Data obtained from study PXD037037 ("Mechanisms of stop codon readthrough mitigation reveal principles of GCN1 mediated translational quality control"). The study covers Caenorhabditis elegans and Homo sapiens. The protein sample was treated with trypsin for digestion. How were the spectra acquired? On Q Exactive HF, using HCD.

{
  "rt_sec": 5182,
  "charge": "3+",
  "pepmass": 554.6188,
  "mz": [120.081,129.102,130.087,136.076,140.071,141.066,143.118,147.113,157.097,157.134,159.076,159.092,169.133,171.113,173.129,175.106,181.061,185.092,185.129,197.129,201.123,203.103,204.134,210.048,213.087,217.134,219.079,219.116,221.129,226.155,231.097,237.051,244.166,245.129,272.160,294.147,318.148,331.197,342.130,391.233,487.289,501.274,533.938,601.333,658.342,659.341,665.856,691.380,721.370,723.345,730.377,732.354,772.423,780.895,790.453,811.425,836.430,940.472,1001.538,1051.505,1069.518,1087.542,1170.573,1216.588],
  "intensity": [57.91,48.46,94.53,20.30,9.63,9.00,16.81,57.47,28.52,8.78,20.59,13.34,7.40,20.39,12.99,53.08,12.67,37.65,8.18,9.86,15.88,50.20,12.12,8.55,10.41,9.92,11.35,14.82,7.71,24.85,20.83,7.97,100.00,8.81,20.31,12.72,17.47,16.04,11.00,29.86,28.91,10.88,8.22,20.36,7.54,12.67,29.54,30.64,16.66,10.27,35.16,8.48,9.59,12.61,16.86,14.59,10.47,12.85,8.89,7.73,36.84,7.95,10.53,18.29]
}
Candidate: TTEETVIRPEDFPK (confident, 99%)
Molecular formula: C73H116N18O26
Mass error: +2.3 ppm
Matched intensity: 58%
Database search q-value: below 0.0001
Source protein: Cell death protein 4 (ced-4, P30429)
Position in protein: 518-531
Taxon: Caenorhabditis elegans
Interpreted peaks: 244.166: y_2 | 130.087: y_1-17 | 120.081: imm. F | 147.113: y_1 | 175.106: a_2 | 203.103: b_2 | 129.102: y_1-18 | 185.092: b_2-18 | 730.377: y_12^2+ | 391.233: y_3 | 665.856: y_11^2+ | 226.155: y_2-18 | 231.097: internal TE | 601.333: y_10^2+ | 721.370: y_12-18^2+ | 201.123: internal TV | 173.129: internal TV-28 | 780.895: y_13^2+ | 342.130: internal PED | 501.274: y_8^2+ | 213.087: internal TE-18 | 217.134: internal FP-28 | 1001.538: y_8 | 245.129: internal FP | 732.354: y_6